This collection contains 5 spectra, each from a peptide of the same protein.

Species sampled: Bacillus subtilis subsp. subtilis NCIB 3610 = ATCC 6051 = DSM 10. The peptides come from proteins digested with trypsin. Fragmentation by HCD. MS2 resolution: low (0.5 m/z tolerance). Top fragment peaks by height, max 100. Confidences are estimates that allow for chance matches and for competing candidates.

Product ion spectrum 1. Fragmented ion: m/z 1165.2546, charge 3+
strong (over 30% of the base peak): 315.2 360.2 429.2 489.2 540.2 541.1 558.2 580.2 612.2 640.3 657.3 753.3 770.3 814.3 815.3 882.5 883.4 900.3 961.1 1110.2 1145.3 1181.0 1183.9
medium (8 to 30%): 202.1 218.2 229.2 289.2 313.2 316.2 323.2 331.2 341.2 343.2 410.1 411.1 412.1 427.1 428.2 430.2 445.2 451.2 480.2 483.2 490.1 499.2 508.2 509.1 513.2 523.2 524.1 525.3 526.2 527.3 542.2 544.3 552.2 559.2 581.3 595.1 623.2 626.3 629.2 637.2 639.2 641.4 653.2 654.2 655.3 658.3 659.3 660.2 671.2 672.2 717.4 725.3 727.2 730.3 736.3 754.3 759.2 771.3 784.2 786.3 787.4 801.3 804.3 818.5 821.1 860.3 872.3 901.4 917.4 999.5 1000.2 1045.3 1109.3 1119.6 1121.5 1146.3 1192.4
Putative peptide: VENSNLLFPPQQEPHPPIYFGGSSQAGIEAAAK (confidence 99%)
Peak annotations: 657.3 (b6); 882.5 (y18 2+); 360.2 (y4); 489.2 (y5); 753.3 (b7-NH3); 770.3 (b7); 315.2 (a3); 917.4 (b8); 659.3 (y7); 639.2 (b6-H2O); 730.3 (y8); 412.1 (b4-H2O); 658.3 (b6 isotope); 289.2 (y3); 343.2 (b3 or y4-NH3); 771.3 (b7 isotope); 544.3 (b5); 218.2 (y2); 490.1 (y5 isotope); 754.3 (b7-NH3 isotope); 999.5 (y20 2+); 660.2 (y7 isotope)

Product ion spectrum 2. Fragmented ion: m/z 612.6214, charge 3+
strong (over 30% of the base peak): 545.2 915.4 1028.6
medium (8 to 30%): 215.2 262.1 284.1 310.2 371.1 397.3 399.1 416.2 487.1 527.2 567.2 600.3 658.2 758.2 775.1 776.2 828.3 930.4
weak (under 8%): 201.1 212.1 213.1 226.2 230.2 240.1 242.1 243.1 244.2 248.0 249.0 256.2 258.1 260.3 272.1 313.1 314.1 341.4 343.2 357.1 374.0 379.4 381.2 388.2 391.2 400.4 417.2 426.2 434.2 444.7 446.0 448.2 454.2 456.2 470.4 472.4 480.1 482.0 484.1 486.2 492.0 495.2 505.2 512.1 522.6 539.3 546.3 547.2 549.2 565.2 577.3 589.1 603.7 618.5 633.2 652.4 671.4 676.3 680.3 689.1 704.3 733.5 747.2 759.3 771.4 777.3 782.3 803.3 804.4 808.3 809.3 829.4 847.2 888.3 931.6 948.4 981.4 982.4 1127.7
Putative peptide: SC(+57.02)EDPWLTASALAGETK (confidence 99%)
Peak annotations: 758.2 (y8-H2O or b6-NH3); 775.1 (b6); 416.2 (y4-H2O); 487.1 (y5-H2O); 930.4 (y10-H2O); 888.3 (b7); 948.4 (y10); 492.0 (b4); 589.1 (b5); 505.2 (y5); 434.2 (y4)

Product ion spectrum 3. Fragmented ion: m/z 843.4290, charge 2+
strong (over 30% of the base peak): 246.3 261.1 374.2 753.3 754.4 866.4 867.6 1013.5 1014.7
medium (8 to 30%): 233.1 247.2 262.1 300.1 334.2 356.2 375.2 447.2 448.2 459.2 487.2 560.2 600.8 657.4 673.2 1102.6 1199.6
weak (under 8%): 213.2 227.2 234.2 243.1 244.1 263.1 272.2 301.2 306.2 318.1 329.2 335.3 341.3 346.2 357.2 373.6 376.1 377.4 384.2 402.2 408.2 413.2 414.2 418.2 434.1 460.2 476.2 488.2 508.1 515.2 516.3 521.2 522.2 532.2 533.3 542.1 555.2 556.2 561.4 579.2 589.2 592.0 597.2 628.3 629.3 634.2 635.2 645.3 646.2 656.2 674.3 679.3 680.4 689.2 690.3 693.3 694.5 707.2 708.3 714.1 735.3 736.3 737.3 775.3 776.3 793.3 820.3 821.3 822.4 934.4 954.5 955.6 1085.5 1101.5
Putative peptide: MEILWFIPTHGDAR (confidence 99%)
Peak annotations: 753.3 (y7); 261.1 (b2); 374.2 (b3); 246.3 (y2); 1013.5 (y9); 866.4 (y8); 1199.6 (y10); 375.2 (b3 isotope); 233.1 (a2); 487.2 (b4); 600.8 (y10 2+); 673.2 (b5); 459.2 (a4); 356.2 (b3-H2O); 820.3 (b6); 243.1 (b2-H2O); 645.3 (a5); 555.2 (y5); 418.2 (y4); 656.2 (y6); 735.3 (y7-H2O); 346.2 (a3)

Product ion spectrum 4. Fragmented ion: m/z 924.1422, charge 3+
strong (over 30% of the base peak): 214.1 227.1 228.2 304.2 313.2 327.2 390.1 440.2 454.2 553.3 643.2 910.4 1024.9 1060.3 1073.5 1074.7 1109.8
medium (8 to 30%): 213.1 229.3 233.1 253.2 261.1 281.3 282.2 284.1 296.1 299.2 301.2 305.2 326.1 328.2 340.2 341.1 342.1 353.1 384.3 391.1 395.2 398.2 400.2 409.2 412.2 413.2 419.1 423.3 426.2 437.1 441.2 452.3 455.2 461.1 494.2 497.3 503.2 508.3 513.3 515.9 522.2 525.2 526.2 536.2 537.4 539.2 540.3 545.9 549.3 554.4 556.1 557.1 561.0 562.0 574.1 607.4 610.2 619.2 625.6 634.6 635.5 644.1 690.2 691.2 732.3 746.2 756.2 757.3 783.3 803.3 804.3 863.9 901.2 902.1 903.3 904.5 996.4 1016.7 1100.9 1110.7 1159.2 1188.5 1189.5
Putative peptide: LLINVVAGGDPYELAGDGLFISHDER (confidence 99%)
Peak annotations: 227.1 (b2); 910.4 (y16 2+); 304.2 (y2); 1060.3 (y20 2+); 643.2 (y5); 1073.5 (y9); 1024.9 (y19 2+); 1109.8 (y21 2+); 553.3 (b5); 454.2 (b4); 1188.5 (y10); 903.3 (y7); 556.1 (y4); 340.2 (b3); 644.1 (y5 isotope); 756.2 (y6); 1189.5 (y10 isotope); 554.4 (b5 isotope); 1159.2 (y22 2+); 455.2 (b4 isotope); 419.1 (y3); 557.1 (y4 isotope); 757.3 (y6 isotope)

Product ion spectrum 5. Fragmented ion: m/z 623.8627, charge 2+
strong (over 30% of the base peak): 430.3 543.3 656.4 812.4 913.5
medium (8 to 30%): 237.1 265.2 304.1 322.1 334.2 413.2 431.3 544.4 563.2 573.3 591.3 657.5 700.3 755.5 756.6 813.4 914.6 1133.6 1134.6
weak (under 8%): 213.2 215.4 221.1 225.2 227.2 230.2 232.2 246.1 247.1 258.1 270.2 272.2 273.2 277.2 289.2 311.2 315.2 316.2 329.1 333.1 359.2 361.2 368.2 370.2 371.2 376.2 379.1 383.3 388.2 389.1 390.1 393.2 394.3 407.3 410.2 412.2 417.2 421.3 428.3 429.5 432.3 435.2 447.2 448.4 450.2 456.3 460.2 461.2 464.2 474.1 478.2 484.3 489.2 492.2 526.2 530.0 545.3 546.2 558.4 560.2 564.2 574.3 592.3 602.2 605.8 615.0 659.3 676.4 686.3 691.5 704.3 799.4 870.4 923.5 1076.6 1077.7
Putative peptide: LGYTGVLLPTGR (confidence 99%)
Peak annotations: 656.4 (y6); 430.3 (y4); 812.4 (y8); 913.5 (y9); 543.3 (y5); 813.4 (y8 isotope); 755.5 (y7); 657.5 (y6 isotope); 413.2 (y4-NH3); 1133.6 (y11); 334.2 (b3); 431.3 (y4 isotope); 573.3 (b6-H2O); 756.6 (y7 isotope); 544.4 (y5 isotope); 591.3 (b6); 1134.6 (y11 isotope); 435.2 (b4); 417.2 (b4-H2O); 492.2 (b5); 1076.6 (y10); 686.3 (b7-H2O); 464.2 (a5); 704.3 (b7); 333.1 (y3); 407.3 (a4); 232.2 (y2); 592.3 (b6 isotope); 574.3 (b6-H2O isotope); 412.2 (y4-H2O); 799.4 (b8-H2O); 1077.7 (y10 isotope)

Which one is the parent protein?
Alkanesulfonate monooxygenase (ssuD, P40402).

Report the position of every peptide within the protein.
MEILWFIPTHGDAR (1-14), LGYTGVLLPTGR (40-51), SCEDPWLTASALAGETK (52-68), LLINVVAGGDPYELAGDGLFISHDER (101-126), VENSNLLFPPQQEPHPPIYFGGSSQAGIEAAAK (155-187).

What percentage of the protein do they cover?
Coverage 27% (102/376 residues).